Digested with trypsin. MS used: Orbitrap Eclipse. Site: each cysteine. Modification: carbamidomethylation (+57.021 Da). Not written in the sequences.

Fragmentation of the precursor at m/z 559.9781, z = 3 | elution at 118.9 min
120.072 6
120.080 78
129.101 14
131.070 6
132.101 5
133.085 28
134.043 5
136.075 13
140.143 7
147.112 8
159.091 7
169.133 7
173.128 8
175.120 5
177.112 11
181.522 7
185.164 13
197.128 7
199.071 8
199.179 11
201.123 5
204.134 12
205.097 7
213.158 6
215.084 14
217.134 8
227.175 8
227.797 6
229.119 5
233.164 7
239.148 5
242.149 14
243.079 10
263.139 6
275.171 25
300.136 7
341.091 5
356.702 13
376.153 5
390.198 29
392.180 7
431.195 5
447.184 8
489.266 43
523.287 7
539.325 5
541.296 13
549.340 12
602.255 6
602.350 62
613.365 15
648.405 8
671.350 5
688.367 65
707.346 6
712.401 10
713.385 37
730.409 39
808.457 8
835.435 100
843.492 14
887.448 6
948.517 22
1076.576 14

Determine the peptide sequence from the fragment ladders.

For the precursor at m/z 559.9781 in charge state 3+, the neutral mass is 1676.912 Da.

Reading from the C-terminal end, the y series starts at water plus a proton (19.018):
y1 147.112: +128.094 = K
y2 204.134: +57.022 = G
y3 275.171: +71.037 = A
y4 390.198: +115.027 = D
y5 489.266: +99.068 = V
y6 602.350: +113.084 = L/I
y7 730.409: +128.059 = Q
y8 843.492: +113.083 = L/I
Between the last y ion and the whole peptide (MH+): 834.43 = an unread stretch

b ladder as read from the N-terminus, with a proton (1.007) as the base:
b ion 541.296: +540.289 = an unread stretch
b ion 688.367: +147.071 = F
b ion 835.435: +147.068 = F
b ion 948.517: +113.082 = L/I
b ion 1076.576: +128.059 = Q

Combined: <gap 540.289>FFLQLVDAGK. These steps give only the mass of each gap. Any L could be I.

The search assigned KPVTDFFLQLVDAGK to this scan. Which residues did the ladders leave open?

540.289 Da is KPVTD, whose residues add up to 540.291.
Whole peptide: calculated 1676.914 Da, measured 1676.912.

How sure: 99%
What each peak is: Imm-F 120.080 | y1-H2O 129.101 | y1 147.112 | PV-CO internal 169.133 | VT-CO internal 173.128 | LV-CO internal 185.164 | PV internal 197.128 | VT internal 201.123 | y2 204.134 | LV internal 213.158 | LQ internal 242.149 | y3 275.171 | y7-H2O²⁺ 356.702 | y4 390.198 | y5 489.266 | b5-H2O 523.287 | b5 541.296 | y6 602.350 | b6 688.367 | y7-H2O 712.401 | y7-NH3 713.385 | y7 730.409 | b7 835.435 | y8 843.492 | b8 948.517 | b9 1076.576